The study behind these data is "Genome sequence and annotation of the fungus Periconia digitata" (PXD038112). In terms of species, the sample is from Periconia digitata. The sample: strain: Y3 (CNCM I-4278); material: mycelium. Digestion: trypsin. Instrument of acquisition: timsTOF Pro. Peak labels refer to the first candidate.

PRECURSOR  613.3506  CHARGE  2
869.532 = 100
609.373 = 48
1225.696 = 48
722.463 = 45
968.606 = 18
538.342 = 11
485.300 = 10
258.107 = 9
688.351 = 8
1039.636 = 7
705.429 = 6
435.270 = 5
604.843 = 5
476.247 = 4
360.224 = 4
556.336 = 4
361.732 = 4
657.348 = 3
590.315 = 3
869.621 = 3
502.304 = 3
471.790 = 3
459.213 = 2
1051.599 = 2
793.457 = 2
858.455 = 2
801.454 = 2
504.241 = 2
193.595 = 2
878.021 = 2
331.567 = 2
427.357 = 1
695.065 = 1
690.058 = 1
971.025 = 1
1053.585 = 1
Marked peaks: y4 (538.342); y5 +A (609.373); y6 +L (722.463); y6^2 (361.732); y7 +F (869.532); y7^2 (435.270); y8 +V (968.606); y9 +A (1039.636); b3 +DAA (258.107); b5 +VF (504.241); b7 +LA (688.351); b8 +L (801.454); b10 +LH (1051.599); y6-NH3 (705.429); a5 (476.247); prec-NH3^2 (604.843); prec (1225.696); int(VFL) (360.224)
Best match: DAAVFLALLHR
Reliability: 99%
PTMs: none; Molecular formula: C57H92N16O14; Monoisotopic mass: 1224.6979 Da; Precursor mass error: -9.2 ppm; Matched intensity: 88%; Backbone bonds with an ion: 8 of 10; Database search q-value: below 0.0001; Protein's organism: Periconia digitata; Neutral mass: 1224.687 Da